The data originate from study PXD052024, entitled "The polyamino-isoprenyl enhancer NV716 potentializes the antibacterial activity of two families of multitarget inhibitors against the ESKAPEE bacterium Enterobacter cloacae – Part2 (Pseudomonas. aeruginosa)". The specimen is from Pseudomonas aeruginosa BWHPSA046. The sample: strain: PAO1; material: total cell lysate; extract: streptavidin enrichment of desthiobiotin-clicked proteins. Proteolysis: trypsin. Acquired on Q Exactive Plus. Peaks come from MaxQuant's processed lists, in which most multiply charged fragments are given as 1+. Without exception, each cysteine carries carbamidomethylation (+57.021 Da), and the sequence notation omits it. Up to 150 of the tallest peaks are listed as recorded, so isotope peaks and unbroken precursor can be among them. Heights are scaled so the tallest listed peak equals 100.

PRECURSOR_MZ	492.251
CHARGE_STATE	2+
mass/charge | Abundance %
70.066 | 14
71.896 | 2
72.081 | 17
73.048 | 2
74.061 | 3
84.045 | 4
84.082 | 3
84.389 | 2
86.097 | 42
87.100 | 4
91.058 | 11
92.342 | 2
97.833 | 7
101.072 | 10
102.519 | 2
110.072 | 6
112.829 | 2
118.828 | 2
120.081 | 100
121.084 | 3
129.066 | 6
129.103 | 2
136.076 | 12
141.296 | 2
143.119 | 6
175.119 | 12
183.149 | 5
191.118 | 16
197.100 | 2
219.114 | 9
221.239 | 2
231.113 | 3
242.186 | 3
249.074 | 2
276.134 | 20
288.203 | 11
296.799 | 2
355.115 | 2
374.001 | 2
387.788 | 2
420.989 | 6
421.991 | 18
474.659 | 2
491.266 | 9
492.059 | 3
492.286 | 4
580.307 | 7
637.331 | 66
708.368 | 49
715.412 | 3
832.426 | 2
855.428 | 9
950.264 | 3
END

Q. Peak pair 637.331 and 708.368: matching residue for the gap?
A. A residue mass of 71.037, that of alanine (A), matches the observed gap of 71.037.

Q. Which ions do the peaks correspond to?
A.
m/z 175.119: y1
m/z 288.203: y2
m/z 580.307: y4
m/z 637.331: y5
m/z 708.368: y6
m/z 855.428: y7
m/z 129.066: b2
m/z 276.134: b3
m/z 101.072: a2
m/z 191.118: int AF-28
m/z 219.114: int AF
m/z 84.045: immonium E-18
m/z 86.097: immonium L/I
m/z 120.081: immonium F
m/z 136.076: immonium Y
m/z 87.100: immonium L/I 13C
m/z 121.084: immonium F 13C

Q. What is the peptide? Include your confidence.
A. {"GAFAGYEIR": "99%"}

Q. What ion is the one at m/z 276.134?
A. The peak at m/z 276.134 is b3: the first 3 residues (GAF), charge 1+.

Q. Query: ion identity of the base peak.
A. The identity of the m/z 120.081 peak is immonium F: the immonium ion of phenylalanine.

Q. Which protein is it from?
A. Tryptophan 2-monooxygenase (pao, A0A069Q9M9), residues 381 to 389; the same sequence is also encoded elsewhere (other genes: 7).